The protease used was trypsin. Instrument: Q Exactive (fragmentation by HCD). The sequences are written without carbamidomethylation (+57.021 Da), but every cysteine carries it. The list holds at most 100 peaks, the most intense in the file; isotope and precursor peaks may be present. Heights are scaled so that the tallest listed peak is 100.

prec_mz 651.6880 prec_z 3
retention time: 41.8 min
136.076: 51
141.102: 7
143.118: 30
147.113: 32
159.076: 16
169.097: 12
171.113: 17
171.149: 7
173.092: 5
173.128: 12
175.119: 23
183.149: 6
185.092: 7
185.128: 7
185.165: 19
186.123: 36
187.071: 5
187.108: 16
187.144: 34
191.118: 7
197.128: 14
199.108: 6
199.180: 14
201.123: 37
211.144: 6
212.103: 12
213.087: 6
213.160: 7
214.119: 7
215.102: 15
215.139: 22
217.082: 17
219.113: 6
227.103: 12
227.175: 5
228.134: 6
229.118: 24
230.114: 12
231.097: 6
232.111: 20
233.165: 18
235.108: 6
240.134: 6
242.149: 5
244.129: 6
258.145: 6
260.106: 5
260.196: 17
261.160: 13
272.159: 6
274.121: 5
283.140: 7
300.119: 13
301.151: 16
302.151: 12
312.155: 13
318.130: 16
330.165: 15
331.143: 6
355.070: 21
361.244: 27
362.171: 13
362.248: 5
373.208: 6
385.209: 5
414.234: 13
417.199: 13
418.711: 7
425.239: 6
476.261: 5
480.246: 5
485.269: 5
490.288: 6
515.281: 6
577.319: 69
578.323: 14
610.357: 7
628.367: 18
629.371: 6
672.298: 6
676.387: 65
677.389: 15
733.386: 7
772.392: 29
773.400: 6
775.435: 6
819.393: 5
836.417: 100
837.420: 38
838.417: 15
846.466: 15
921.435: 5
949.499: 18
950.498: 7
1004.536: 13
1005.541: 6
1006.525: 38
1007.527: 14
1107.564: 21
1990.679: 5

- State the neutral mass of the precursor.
  1952.042 Da, the result of (m/z minus 1.00728) times 3.

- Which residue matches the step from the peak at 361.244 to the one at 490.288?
  The distance between the peaks is 129.044, which fits the residue mass of glutamate (E), 129.043.

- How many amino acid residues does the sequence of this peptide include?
  Length: 18 residues.

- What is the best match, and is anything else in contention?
  GKDITIFATGLCVSETLK - 0.99

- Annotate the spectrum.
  {"143.118": "int(GL-CO)", "147.113": "y(1)", "159.076": "int(TG)", "169.097": "b(2)-NH3", "171.113": "int(GL)", "173.092": "int(AT)", "186.123": "b(2)", "187.108": "int(VS)", "187.144": "int(IT-CO)", "191.118": "int(FA-CO)", "197.128": "int(IT-H2O)", "199.108": "b(4)-NH3²⁺", "201.123": "int(DI-CO)", "212.103": "int(ATG-H2O)", "213.087": "int(ET-H2O)", "215.139": "int(IT)", "217.082": "int(SE)", "219.113": "int(FA)", "229.118": "int(DI)", "230.114": "int(ATG)", "231.097": "int(ET)", "232.111": "int(CV-CO)", "233.165": "int(IF-CO)", "244.129": "int(KD)", "258.145": "b(5)²⁺", "260.106": "int(CV)", "260.196": "y(2)", "261.160": "int(IF)", "272.159": "int(TGL)", "274.121": "int(LC)", "283.140": "b(3)-H2O", "300.119": "int(SET-H2O)", "301.151": "b(3)", "312.155": "int(DIT-H2O)", "318.130": "int(SET)", "330.165": "int(DIT)", "331.143": "int(GLC)", "361.244": "y(3)", "362.248": "y(3) isotope", "414.234": "b(4)", "417.199": "int(VSET)", "418.711": "y(7)²⁺", "490.288": "y(4)", "515.281": "b(5)", "577.319": "y(5)", "578.323": "y(5) isotope", "610.357": "b(6)-H2O", "628.367": "b(6)", "629.371": "b(6) isotope", "676.387": "y(6)", "677.389": "y(6) isotope", "775.435": "b(7)", "819.393": "y(7)-NH3", "836.417": "y(7)", "837.420": "y(7) isotope", "838.417": "y(7) 2nd isotope", "846.466": "b(8)", "949.499": "y(8)", "950.498": "y(8) isotope", "1004.536": "b(10)", "1005.541": "b(10) isotope", "1006.525": "y(9)", "1007.527": "y(9) isotope", "1107.564": "y(10)"}

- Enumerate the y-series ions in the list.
  y1, y2, y3, y4, y5, y6, y7, y8, y9 and y10.

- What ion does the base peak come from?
  The ion y(7) gives the peak at m/z 836.417; it corresponds to the last 7 residues (CVSETLK), charge 1+.

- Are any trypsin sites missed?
  1 in total, after K2.

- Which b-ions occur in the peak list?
  b2, b3, b4, b5, b6, b7, b8 and b10.